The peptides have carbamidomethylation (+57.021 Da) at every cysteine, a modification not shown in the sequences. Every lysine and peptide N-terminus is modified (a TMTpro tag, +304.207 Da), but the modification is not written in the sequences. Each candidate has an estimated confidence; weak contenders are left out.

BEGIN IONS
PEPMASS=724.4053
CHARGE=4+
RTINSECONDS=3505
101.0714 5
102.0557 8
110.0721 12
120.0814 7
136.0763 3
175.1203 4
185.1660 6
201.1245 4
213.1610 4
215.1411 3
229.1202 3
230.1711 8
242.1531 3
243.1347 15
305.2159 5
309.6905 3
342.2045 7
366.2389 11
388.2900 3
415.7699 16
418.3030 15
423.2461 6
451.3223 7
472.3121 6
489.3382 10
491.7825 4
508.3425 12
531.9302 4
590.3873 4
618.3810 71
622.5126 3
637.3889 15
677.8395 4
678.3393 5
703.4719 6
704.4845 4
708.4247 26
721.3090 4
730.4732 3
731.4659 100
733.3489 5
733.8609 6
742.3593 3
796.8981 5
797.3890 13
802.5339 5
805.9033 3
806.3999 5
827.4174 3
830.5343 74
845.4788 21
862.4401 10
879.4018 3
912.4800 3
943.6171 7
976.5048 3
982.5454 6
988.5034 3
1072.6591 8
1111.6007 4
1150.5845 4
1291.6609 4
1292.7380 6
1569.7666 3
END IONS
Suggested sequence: LAELVIEVLQQNEEHHAEGK
Certainty: 99%
Formula: C115[13C]14H210N30[15N]4O40
Intensity explained: 81%
Bond coverage: 17 of 19
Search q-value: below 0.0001
Taxon: Mus musculus
Order taken from the database: N12-E13
Interpreted peaks: b4 731.4659 | b5 830.5343 | b3 618.3810 | y4 708.4247 | y5 845.4788 | y3 637.3889 | b1 418.3030 | internal EL 243.1347 | y11-17^2+ 797.3890 | y2 508.3425 | imm H 110.0721 | y12^2+ 862.4401 | b2 489.3382 | imm E 102.0557 | b7 1072.6591 | b6 943.6171 | y1 451.3223 | internal ELV 342.2045 | a4 703.4719 | internal LV-28 185.1660 | y6 982.5454 | y5^2+ 423.2461 | imm Q 101.0714 | y11-18^2+ 796.8981 | cleaved tag 305.2159 | y9^2+ isotope 678.3393 | y10-17^2+ 733.3489 | y11^2+ isotope 806.3999 | internal LV 213.1610 | internal EV-28 201.1245 | a3 590.3873 | y7 1111.6007 | y6^2+ 491.7825 | y9^2+ 677.8395 | y14^2+ 976.5048 | y11^2+ 805.9033 | internal LQ 242.1531 | internal EL-28 215.1411 | internal EV 229.1202

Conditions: Taxonomy: Mus musculus. Sample conditions: material: medial prefrontal cortex. Peptides were generated by digestion with trypsin. Spectra from Orbitrap Fusion Lumos.